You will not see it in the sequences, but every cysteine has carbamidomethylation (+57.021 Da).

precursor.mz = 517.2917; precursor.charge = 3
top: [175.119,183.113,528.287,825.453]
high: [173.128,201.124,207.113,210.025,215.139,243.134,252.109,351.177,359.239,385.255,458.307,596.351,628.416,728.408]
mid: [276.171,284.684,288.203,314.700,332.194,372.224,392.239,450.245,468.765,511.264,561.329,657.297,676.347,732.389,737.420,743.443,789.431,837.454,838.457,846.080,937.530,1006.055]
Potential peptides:
#1 [Carbamyl]-AHVVFKPSLPQQR 85%
Modified residues: carbamylation on the N-terminus | Elemental formula: C70H112N22O18 | Calculated mass: 1548.8525 Da | Cleavages seen: 7 of 12 | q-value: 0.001 | Source protein: Inter-alpha-trypsin inhibitor heavy chain H2 (LOC106576198, A0A1S3N022) | Location: 238-250 | Precursor neutral mass: 1548.853 Da
Interpreted peaks: y1 175.119, b2 252.109, b3 351.177, b4 450.245, y8-NH3++ 468.765, y4-NH3 511.264, y4 528.287, y6 728.408, y7 825.453

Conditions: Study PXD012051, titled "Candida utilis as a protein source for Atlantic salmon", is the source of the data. Taxon: Salmo salar. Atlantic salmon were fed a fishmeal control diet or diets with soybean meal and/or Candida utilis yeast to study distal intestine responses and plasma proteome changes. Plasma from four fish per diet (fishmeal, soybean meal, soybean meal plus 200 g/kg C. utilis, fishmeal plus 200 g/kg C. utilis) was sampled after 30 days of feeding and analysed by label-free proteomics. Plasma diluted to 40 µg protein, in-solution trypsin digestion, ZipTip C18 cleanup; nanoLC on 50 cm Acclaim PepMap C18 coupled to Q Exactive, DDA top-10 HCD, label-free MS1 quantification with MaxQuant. The sample: material: blood plasma. Enzyme: trypsin. Data acquired on Q Exactive.